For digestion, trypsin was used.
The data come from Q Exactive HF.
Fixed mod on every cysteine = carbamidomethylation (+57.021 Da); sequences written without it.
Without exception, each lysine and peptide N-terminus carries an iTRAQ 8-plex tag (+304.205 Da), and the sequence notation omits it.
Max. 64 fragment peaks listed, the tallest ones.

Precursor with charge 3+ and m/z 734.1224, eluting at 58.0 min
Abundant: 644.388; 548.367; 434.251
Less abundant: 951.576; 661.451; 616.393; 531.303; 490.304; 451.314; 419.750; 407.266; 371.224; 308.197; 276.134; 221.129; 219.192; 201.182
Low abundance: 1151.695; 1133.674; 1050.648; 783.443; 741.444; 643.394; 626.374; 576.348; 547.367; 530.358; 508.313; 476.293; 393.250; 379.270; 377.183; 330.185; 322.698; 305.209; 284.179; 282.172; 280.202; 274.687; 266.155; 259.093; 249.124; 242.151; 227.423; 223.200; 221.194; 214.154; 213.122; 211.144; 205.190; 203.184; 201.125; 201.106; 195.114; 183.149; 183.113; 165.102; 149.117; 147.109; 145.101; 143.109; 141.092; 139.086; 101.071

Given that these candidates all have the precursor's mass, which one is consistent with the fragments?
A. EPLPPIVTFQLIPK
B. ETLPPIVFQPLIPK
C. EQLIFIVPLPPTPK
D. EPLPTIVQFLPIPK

A: EPLPPIVTFQLIPK. The matched b and y ions number 11 for A, 5 for B, 4 for C and 8 for D.

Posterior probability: 0.99
Peak identities:
- y1+, 451.314
- y2+, 548.367
- y2++, 274.687
- y3+, 661.451
- b1+, 434.251
- b2+, 531.303
- b3+, 644.388
- b4+, 741.444
- b6+, 951.576
- b7+, 1050.648
- b8+, 1151.695
- y2-H2O+, 530.358
- b3-H2O+, 626.374
- b8-H2O+, 1133.674
- a3+, 616.393
- int(PL-CO), 183.149
- int(PL), 211.144
- int(QL-CO), 214.154
- int(TF-CO), 221.129
- int(QL), 242.151
- int(TF), 249.124
- int(FQ), 276.134
- int(PLP), 308.197
- int(PPIV), 407.266
- int(PPIVT), 508.313
- Q immonium, 101.071
- cleaved tag, 305.209